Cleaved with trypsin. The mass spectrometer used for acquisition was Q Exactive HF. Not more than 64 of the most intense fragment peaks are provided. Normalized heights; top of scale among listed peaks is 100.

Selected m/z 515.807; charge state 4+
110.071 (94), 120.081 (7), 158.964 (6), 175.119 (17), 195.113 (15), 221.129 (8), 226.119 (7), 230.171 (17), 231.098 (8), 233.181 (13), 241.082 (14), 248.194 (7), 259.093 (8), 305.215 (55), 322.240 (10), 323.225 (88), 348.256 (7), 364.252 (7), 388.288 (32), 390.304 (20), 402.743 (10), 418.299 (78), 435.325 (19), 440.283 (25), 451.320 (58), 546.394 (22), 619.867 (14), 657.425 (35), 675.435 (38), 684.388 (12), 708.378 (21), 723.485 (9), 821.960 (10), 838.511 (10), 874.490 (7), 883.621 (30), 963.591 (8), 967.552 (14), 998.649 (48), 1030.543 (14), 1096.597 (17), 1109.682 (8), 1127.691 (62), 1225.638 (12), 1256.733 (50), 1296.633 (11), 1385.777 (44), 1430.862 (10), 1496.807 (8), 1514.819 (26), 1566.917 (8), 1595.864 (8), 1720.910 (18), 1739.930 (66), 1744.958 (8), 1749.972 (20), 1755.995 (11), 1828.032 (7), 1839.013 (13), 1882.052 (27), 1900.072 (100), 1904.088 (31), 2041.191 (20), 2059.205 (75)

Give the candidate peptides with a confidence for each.
* LK(tmtpro)EEEEDK(tmtpro)K(tmtpro) - 0.99

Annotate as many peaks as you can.
y4 (1127.691), y1 (451.320), whole tag (305.215), y5 (1256.733), y3 (998.649), y6 (1385.777), b3 (675.435), b3-H2O (657.425), y2 (883.621), y7 (1514.819), b2 (546.394), y5-H2O 2+ (619.867), y6-H2O 2+ (684.388), b4 2+ (402.743), y4-H2O (1109.682), y7-H2O (1496.807)

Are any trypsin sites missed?
The peptide has 2, after K2 and K8.

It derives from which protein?
Calreticulin (Calr, P18418), residues 367 to 375.